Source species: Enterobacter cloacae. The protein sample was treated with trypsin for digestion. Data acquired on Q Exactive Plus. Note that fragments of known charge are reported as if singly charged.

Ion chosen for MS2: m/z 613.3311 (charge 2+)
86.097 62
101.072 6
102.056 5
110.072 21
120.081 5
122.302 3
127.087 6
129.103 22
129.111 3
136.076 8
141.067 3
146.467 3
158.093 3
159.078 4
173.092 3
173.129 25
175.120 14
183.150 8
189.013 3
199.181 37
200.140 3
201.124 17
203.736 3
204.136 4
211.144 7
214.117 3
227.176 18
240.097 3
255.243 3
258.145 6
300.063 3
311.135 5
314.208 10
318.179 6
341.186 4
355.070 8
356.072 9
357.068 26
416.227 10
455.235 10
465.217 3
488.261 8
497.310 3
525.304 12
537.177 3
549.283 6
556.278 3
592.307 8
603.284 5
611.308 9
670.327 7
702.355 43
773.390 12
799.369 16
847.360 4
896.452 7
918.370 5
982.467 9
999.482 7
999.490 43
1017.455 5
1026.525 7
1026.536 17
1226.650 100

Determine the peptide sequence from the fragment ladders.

Precursor neutral mass is 1224.648 Da (m/z 613.3311, charge state 2+).

Beginning at water plus a proton (19.018), read the y ions from the C-terminus:
y2 204.136: +185.118 = tentatively G + K, order unknown
y3 318.179: +114.043 = N
y4 455.235: +137.056 = H
y5 556.278: +101.043 = T
y6 670.327: +114.049 = N
y7 799.369: +129.042 = E
y9 999.482: +200.113 = tentatively L/I + S, or T + V, order unknown
Intact peptide (MH+) less the final y ion: 226.17 = tentatively L/I + L/I

b series, read from the N-terminus, beginning at a proton (1.007):
b2 227.176: +226.169 = tentatively L/I + L/I
b3 314.208: +87.032 = S

b 314.208 plus y 799.369 differs from the neutral mass plus two protons by 113.09 = L/I

These steps get as far as {226.169}SLENTHN{185.118}, leaving the gaps open. L is written for L/I.

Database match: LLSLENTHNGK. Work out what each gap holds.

LL weighs 226.168, for the gap of 226.169.
GK weighs 185.116, for the gap of 185.118.
Whole peptide: calculated 1224.646 Da, measured 1224.648.

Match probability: 0.99
What each peak is: y2 = 204.136; y3 = 318.179; y4 = 455.235; y5 = 556.278; y6 = 670.327; y7 = 799.369; y9 = 999.482; b2 = 227.176; b3 = 314.208; y1-H2O = 129.103; y9-NH3 = 982.467; a2 = 199.181; imm L/I = 86.097; imm E = 102.056; imm H = 110.072